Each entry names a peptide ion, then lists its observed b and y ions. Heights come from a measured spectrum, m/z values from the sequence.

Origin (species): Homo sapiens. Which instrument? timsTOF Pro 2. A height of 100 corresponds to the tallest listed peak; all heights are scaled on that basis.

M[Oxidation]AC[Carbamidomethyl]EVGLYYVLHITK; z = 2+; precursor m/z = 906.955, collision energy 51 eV
361.24	90	y3
379.11	92	b3
498.30	87	y4
508.15	100	b4
607.22	31	b5
611.39	55	y5
710.46	73	y6
777.33	58	b7
873.52	51	y7
940.39	31	b8
1036.58	34	y8
1149.67	51	y9
1206.69	64	y10
1305.76	10	y11
1434.80	66	y12
1452.67	76	b12
1594.83	60	y13

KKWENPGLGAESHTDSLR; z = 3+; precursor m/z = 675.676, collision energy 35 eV
408.20	67	y7++
472.73	43	y8++
490.26	100	y4
536.75	49	y10++
591.31	75	y5
593.30	59	y11++
649.33	86	b12++
670.33	91	y13++
686.36	21	b5
728.37	50	y6
791.88	52	y15++
815.40	20	y7
840.44	61	b7
944.44	23	y8
953.52	74	b8
1072.50	71	y10
1081.58	58	b10
1210.62	23	b11

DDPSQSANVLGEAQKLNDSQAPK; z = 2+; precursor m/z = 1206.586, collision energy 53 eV
530.29	74	y5
645.32	100	y6
759.36	63	y7
872.45	52	y8
1000.54	42	y9
1027.47	85	b10
1213.53	66	b12
1385.70	90	y13
1498.79	55	y14

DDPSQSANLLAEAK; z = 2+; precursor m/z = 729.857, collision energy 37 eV
328.11	43	b3
415.15	41	b4
418.23	100	y4
531.31	13	y5
630.24	30	b6
758.44	37	y7
815.32	15	b8
829.48	41	y8
916.51	39	y9
1044.57	15	y10
1112.52	37	b11
1131.60	27	y11

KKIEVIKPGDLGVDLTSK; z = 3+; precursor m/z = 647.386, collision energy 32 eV
250.17	40	b4++
448.28	42	y4
499.32	34	b4
551.29	63	y11++
554.84	55	b10++
563.30	33	y5
598.39	23	b5
615.34	35	y12++
639.89	70	b12++
662.37	16	y6
711.48	30	b6
719.39	6	y7
746.94	68	b14++
785.94	38	y15++
832.48	30	y8
839.57	32	b7
897.52	51	b17++
947.50	18	y9
1004.53	44	y10
1101.58	100	y11
1229.67	18	y12

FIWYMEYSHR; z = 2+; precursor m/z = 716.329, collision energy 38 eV
447.24	77	b3
562.27	49	y4
691.32	100	y5
822.36	21	y6
985.42	19	y7
1171.50	74	y8

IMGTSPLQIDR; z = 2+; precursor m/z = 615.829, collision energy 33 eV
531.29	64	y4
741.43	81	y6
828.46	74	y7
929.51	90	y8
986.53	100	y9
1117.57	35	y10